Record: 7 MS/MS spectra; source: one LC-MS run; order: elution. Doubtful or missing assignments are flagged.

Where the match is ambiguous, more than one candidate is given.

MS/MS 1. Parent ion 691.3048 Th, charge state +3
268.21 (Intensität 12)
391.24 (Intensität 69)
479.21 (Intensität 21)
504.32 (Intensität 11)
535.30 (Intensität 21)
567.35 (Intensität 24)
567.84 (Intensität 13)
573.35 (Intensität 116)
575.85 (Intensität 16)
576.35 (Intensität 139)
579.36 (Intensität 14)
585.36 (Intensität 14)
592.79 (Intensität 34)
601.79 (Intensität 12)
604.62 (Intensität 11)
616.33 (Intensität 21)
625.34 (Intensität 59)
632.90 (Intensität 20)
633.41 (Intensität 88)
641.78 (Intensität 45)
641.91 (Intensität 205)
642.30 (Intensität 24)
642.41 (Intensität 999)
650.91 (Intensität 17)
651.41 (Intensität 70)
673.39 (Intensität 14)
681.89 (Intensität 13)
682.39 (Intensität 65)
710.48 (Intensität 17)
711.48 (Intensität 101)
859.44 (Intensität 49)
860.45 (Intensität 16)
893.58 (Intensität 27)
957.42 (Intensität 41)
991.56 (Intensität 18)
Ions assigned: 479.21 [y8^2], 535.30 [y4], 641.78 [b12-NH3^2], 859.44 [y8-H3PO4], 957.42 [y8], 991.56 [y9-H3PO4]
Proposed sequence: SGS[Phospho]SQELDVK[Label:2H(4)]PSAS[Phospho]PQER[Label:13C(6)] (long shot); else SGSS[Phospho]QELDVK[Label:2H(4)]PSAS[Phospho]PQER[Label:13C(6)] (long shot); else S[Phospho]GSSQELDVK[Label:2H(4)]PSAS[Phospho]PQER[Label:13C(6)] (long shot)
Precursor neutral mass: 2070.893 Da

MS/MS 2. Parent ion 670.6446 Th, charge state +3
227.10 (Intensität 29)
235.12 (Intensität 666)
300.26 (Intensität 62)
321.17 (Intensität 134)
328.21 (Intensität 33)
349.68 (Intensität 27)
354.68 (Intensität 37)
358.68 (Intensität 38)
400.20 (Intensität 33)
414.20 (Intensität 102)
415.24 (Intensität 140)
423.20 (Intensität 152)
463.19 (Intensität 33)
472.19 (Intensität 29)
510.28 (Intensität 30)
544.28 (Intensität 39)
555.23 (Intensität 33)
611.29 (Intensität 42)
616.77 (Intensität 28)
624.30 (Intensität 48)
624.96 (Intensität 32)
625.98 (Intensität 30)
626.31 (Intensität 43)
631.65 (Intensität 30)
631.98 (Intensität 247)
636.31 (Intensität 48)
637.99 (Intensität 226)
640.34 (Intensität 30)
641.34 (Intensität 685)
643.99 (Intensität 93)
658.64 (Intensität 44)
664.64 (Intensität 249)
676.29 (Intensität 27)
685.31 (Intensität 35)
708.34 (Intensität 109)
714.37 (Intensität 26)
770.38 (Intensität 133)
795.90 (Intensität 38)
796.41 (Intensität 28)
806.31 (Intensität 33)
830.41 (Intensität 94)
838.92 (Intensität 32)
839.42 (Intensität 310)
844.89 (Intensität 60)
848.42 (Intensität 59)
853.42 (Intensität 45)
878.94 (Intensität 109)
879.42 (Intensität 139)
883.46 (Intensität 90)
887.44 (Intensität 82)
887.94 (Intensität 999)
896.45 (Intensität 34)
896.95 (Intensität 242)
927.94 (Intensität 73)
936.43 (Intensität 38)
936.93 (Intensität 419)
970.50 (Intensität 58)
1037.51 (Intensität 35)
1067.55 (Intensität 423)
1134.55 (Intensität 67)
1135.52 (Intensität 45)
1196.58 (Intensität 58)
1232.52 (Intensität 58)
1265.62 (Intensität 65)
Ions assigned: 227.10 [EP internal], 235.12 [b2], 321.17 [y5^2], 328.21 [y2], 358.68 [b6-H3PO4^2], 415.24 [y3], 423.20 [b7-H3PO4^2], 463.19 [b7-H2O^2], 472.19 [b7^2], 510.28 [PSYR[Label:13C(6)] internal], 544.28 [y4], 555.23 [b9-H2O^2], 624.30 [y5-NH3], 624.96 [y15^3], 636.31 [b11-H3PO4^2], 637.99 [precursor-H3PO4^3], 641.34 [y5], 664.64 [precursor-H2O^3], 676.29 [b11-H2O^2], 714.37 [y12-H3PO4^2], 770.38 [y6], 795.90 [y13-H3PO4^2], 839.42 [y14-H3PO4^2], 844.89 [y13^2], 883.46 [y7], 887.94 [y15-H3PO4^2], 927.94 [y15-H2O^2], 936.93 [y15^2], 970.50 [y8], 1067.55 [y9], 1196.58 [y10], 1265.62 [y11-H3PO4]
Proposed sequence: HPSYR[Label:13C(6)]S[Phospho]EPSLEPESFR[Label:13C(6)] (near certain)
Modifications: a heavy SILAC label on R5, phosphorylation on S6 and a heavy SILAC label on R16 | Protein: Palmitoyltransferase ZDHHC5 (ZDHHC5, Q9C0B5) | Precursor neutral mass: 2008.912 Da

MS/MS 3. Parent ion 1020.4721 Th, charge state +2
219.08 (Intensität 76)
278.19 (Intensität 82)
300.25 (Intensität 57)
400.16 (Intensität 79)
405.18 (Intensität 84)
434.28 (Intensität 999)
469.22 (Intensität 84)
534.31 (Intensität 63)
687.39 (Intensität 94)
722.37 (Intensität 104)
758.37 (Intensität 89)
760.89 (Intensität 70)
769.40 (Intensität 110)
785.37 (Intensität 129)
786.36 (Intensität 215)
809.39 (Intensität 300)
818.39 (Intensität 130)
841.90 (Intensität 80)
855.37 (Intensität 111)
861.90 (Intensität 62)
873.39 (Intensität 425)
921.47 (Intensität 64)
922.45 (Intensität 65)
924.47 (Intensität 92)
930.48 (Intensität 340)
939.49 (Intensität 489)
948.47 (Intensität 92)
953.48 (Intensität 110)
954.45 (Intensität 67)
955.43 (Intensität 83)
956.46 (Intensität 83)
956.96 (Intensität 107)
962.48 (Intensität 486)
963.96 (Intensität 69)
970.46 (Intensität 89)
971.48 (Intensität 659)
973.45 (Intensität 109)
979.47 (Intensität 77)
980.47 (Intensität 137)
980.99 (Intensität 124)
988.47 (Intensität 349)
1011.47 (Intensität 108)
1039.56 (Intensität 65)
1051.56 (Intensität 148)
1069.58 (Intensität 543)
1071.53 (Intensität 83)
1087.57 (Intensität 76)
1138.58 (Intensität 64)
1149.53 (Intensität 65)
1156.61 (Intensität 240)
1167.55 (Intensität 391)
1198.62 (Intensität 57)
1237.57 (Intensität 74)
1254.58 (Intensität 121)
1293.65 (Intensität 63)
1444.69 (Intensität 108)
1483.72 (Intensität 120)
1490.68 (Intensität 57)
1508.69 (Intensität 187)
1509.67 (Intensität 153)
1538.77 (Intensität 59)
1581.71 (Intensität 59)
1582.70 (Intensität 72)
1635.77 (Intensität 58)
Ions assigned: 219.08 [b2], 405.18 [b4], 434.28 [y4], 469.22 [SPFH internal], 687.39 [y7-H3PO4], 722.37 [b7-CH4SO], 758.37 [a7], 769.40 [y15-H3PO4^2], 785.37 [y7], 786.36 [b7], 809.39 [b8-CH4SO], 818.39 [y15^2], 855.37 [b8-H2O], 861.90 [y16^2], 873.39 [b8], 955.43 [y9-H2O], 970.46 [b9], 971.48 [precursor-H3PO4^2], 973.45 [y9], 988.47 [precursor-CH4SO^2], 1011.47 [precursor-H2O^2], 1069.58 [y11-H3PO4], 1149.53 [y11-H2O], 1156.61 [y12-H3PO4], 1167.55 [y11], 1237.57 [b12-H2O], 1254.58 [y12], 1508.69 [b15-H3PO4], 1635.77 [y15]
Proposed sequence: AM[Oxidation]VSPFHSPPSTPSS[Phospho]PGVR[Label:13C(6)] (very likely)
Modifications: oxidation on M2, phosphorylation on S15 and a heavy SILAC label on R19 | Protein: CapZ-interacting protein (RCSD1, Q6JBY9) | Precursor neutral mass: 2038.930 Da

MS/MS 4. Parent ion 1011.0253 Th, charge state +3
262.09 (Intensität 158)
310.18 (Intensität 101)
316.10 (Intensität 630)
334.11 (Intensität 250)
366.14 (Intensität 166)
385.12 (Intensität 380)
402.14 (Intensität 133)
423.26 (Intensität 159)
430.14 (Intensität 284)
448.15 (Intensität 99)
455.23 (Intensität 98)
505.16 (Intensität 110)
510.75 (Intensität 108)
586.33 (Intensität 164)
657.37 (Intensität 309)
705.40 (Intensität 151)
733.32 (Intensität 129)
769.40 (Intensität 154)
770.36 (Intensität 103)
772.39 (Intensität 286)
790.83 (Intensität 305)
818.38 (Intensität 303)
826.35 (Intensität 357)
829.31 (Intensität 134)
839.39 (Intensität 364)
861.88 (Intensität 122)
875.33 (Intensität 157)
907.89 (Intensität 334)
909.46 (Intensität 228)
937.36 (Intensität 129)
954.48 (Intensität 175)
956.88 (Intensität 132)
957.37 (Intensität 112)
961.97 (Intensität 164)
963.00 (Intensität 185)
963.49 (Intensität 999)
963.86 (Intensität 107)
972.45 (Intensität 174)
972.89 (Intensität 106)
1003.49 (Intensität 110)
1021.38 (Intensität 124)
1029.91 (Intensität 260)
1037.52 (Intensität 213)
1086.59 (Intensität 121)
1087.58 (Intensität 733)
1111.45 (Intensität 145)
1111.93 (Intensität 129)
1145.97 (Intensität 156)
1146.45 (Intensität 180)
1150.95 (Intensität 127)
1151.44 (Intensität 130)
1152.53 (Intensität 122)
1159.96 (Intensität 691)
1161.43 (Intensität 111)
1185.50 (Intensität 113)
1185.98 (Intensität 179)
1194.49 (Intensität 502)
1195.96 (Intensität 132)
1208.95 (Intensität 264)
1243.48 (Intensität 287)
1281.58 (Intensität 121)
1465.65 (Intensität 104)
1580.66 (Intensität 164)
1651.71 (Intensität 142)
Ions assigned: 262.09 [M[Oxidation]N internal], 310.18 [y2], 316.10 [b3-H2O], 334.11 [b3], 423.26 [y3], 430.14 [b4-H2O], 448.15 [b4], 455.23 [y7^2], 510.75 [y8-NH3^2], 586.33 [y4], 657.37 [y5], 733.32 [y12-H3PO4^2], 772.39 [y6], 790.83 [y13-H3PO4^2], 826.35 [y14-H3PO4^2], 875.33 [y14^2], 907.89 [y15-H3PO4^2], 909.46 [y7], 956.88 [y15^2], 1021.38 [y16^2], 1029.91 [y17-H3PO4^2], 1037.52 [y8], 1111.45 [y18-H3PO4^2], 1151.44 [y18-H2O^2], 1152.53 [y9], 1243.48 [y20-H3PO4^2], 1281.58 [y10], 1465.65 [y12-H3PO4], 1580.66 [y13-H3PO4], 1651.71 [y14-H3PO4]
Proposed sequence: EGM[Oxidation]NPS[Phospho]YDEYADS[Phospho]DEDQHDAYLER[Label:13C(6)] (very likely)
Modifications: oxidation on M3, phosphorylation on S6, phosphorylation on S13 and a heavy SILAC label on R24 | Protein: FACT complex subunit SSRP1 (SSRP1, Q08945) | Precursor neutral mass: 3030.054 Da

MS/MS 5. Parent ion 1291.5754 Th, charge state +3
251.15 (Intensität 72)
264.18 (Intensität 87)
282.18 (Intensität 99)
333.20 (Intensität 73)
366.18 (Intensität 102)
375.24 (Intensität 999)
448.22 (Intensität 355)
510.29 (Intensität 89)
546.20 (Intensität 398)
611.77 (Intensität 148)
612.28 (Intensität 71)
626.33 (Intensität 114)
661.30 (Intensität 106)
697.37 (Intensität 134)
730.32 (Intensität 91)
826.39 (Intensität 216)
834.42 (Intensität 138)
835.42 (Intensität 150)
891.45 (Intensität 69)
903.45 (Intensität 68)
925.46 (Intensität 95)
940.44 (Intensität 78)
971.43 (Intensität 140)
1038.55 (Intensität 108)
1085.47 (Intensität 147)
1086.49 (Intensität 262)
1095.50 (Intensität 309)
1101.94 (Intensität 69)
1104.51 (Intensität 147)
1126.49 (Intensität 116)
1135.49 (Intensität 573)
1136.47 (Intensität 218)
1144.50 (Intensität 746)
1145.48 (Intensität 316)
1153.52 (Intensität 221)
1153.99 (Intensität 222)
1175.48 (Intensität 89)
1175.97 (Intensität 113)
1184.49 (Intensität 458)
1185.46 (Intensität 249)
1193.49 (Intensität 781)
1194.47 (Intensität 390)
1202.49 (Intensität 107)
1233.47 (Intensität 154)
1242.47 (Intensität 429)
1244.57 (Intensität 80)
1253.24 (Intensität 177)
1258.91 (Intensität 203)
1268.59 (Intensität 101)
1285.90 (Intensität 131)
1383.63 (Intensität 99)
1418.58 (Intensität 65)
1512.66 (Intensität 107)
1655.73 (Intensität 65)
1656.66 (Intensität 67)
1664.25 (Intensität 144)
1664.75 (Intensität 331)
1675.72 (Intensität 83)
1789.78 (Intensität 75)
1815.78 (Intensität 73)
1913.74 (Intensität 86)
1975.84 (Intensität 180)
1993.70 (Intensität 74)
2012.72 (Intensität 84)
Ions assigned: 264.18 [b2], 282.18 [y2], 333.20 [b3-H3PO4], 448.22 [b4-H3PO4], 510.29 [y4], 546.20 [b4], 611.77 [b11^2], 661.30 [b12^2], 826.39 [y7], 925.46 [y8], 940.44 [b18-H2O^2], 971.43 [b9], 1038.55 [y9], 1085.47 [b10], 1258.91 [precursor-H3PO4^3], 1268.59 [y11], 1285.90 [precursor-NH3^3], 1383.63 [y12], 1512.66 [y13], 1655.73 [y31-NH3^2], 1664.25 [y31^2], 1664.75 [y31^2 isotope], 1675.72 [y14], 1789.78 [y15], 1975.84 [y17]
Proposed sequence: R[Label:13C(6)]TS[Phospho]DPSAAVNHVSSTTSLGENYEDDDLVNSDEVMK[Label:2H(4)] (very likely); else R[Label:13C(6)]T[Phospho]SDPSAAVNHVSSTTSLGENYEDDDLVNSDEVMK[Label:2H(4)] (long shot)
Modifications: a heavy SILAC label on R1, phosphorylation on S3 and a SILAC label on K35 | Protein: Atlastin-2 (ATL2, Q8NHH9) | Precursor neutral mass: 3871.704 Da

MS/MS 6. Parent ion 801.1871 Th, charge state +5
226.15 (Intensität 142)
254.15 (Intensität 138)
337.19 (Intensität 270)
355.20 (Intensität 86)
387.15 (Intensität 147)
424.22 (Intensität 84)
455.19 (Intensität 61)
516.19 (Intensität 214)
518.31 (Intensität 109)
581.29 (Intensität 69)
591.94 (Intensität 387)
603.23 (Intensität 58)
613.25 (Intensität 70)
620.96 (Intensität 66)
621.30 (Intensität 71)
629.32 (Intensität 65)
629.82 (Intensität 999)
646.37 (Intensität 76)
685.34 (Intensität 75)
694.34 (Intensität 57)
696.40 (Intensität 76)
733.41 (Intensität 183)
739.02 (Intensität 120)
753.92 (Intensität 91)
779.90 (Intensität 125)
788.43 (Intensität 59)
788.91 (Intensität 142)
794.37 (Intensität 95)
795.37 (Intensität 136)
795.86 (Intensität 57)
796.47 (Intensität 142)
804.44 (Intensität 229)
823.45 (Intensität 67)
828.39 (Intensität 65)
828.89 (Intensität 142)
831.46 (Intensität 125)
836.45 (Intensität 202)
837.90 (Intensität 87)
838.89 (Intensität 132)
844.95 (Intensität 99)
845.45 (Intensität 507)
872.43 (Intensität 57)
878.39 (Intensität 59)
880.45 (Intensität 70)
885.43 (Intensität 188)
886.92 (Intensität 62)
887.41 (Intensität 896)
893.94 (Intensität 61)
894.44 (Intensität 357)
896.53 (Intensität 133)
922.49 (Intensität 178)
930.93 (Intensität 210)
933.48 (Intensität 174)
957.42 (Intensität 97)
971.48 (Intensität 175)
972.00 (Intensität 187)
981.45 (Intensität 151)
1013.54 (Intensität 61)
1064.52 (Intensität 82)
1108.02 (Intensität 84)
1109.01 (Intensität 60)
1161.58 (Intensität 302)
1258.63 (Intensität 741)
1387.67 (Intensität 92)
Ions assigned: 254.15 [PGV internal], 355.20 [PGVT internal], 387.15 [PSSD internal], 455.19 [EPPM internal], 516.19 [PSSDE internal], 518.31 [y4], 581.29 [y10^2], 591.94 [y16^3], 613.25 [PSSDEP internal], 620.96 [y17^3], 629.82 [y11^2], 646.37 [y5], 685.34 [y12-H2O^2], 694.34 [y12^2], 733.41 [y6], 739.02 [y21^3], 788.91 [b14-H3PO4^2], 794.37 [b7-H3PO4], 795.37 [y14^2], 804.44 [y7], 828.89 [b14-H2O^2], 837.90 [b14^2], 838.89 [y15^2], 845.45 [b15-H3PO4^2], 880.45 [y25^3], 885.43 [b15-H2O^2], 887.41 [y16^2], 894.44 [b15^2], 922.49 [b17-H3PO4^2], 930.93 [y17^2], 933.48 [y8], 971.48 [b17^2], 981.45 [y18^2], 1064.52 [y9], 1108.02 [y21^2], 1161.58 [y10], 1258.63 [y11], 1387.67 [y12]
Proposed sequence: NS[Phospho]PVTK[Label:2H(4)]T[Phospho]PPR[Label:13C(6)]DLPTIPGVTSPSSDEPPMEASQSHLR[Label:13C(6)] (likely); else NS[Phospho]PVT[Phospho]K[Label:2H(4)]TPPR[Label:13C(6)]DLPTIPGVTSPSSDEPPMEASQSHLR[Label:13C(6)] (long shot); else NSPVT[Phospho]K[Label:2H(4)]T[Phospho]PPR[Label:13C(6)]DLPTIPGVTSPSSDEPPMEASQSHLR[Label:13C(6)] (long shot)
Protein: Eukaryotic translation initiation factor 4E-binding protein 1 (EIF4EBP1, Q13541) | Precursor neutral mass: 4000.899 Da

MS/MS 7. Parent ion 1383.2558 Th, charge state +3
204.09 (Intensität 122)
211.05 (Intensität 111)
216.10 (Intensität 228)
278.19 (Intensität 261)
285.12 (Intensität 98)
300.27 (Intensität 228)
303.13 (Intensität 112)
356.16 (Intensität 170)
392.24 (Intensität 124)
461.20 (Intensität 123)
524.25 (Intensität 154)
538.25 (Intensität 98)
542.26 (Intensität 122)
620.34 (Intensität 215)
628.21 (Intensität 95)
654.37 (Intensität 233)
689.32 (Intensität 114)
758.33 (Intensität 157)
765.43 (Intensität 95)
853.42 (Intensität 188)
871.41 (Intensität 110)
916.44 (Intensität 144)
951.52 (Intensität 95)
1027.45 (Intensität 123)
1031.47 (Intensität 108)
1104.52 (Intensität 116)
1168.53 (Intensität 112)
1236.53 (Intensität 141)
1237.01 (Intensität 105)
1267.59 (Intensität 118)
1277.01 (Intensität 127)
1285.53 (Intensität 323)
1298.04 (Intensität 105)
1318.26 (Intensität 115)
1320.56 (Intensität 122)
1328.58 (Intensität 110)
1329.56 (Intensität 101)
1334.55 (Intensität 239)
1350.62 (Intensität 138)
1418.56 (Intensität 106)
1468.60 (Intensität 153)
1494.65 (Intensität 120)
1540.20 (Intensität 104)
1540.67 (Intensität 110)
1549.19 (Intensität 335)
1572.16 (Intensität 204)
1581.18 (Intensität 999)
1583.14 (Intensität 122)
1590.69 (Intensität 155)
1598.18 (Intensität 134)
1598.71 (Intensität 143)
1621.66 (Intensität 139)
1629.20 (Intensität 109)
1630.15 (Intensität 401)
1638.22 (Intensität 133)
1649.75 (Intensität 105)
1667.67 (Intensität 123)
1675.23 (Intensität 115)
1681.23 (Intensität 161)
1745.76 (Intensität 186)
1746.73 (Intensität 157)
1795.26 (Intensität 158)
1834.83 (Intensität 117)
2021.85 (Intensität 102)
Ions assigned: 216.10 [b2], 278.19 [y2], 285.12 [b3-H2O], 303.13 [b3], 356.16 [b4-H2O], 392.24 [y3], 461.20 [b5], 542.26 [b6-H2O], 654.37 [y5], 689.32 [b7], 758.33 [b8-H2O], 871.41 [b9-H2O], 916.44 [y7], 1031.47 [y8], 1104.52 [y9-CH4SO], 1168.53 [y9], 1267.59 [y10], 1350.62 [precursor-H3PO4^3], 1494.65 [y13-H2O], 1581.18 [y28-H3PO4^2], 1598.18 [y28-CH4SO^2], 1621.66 [y28-NH3^2], 1630.15 [y28^2], 1681.23 [y30-H3PO4^2], 1745.76 [b16], 1795.26 [y32-H3PO4^2], 2021.85 [y36-H2O^2]
Proposed sequence: SQSASVESIPEVLEEC[Carbamidomethyl]TS[Phospho]PADHSDSASVHDM[Oxidation]DYVNPR[Label:13C(6)] (long shot); else SQSASVESIPEVLEEC[Carbamidomethyl]TSPADHS[Phospho]DSASVHDM[Oxidation]DYVNPR[Label:13C(6)] (long shot); else SQSASVESIPEVLEEC[Carbamidomethyl]TSPADHSDS[Phospho]ASVHDM[Oxidation]DYVNPR[Label:13C(6)] (long shot); else SQSASVESIPEVLEEC[Carbamidomethyl]TSPADHSDSAS[Phospho]VHDM[Oxidation]DYVNPR[Label:13C(6)] (long shot)
Protein: Golgi-specific brefeldin A-resistance guanine nucleotide exchange factor 1 (GBF1, Q92538) | Precursor neutral mass: 4146.746 Da

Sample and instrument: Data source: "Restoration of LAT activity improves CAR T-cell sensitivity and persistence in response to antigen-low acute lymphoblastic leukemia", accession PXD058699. The sample was obtained from Homo sapiens. Sample details: strain: Jurkat (CD22BBz CAR clone) co-incubated with NALM6; material: cells; time: 15 min co-incubation; extract: phosphopeptides (TiO2 and Fe-NTA enrichment); fraction: high pH fraction 5. The sample was digested using trypsin. Instrument = Q Exactive HF-X; fragmentation = HCD.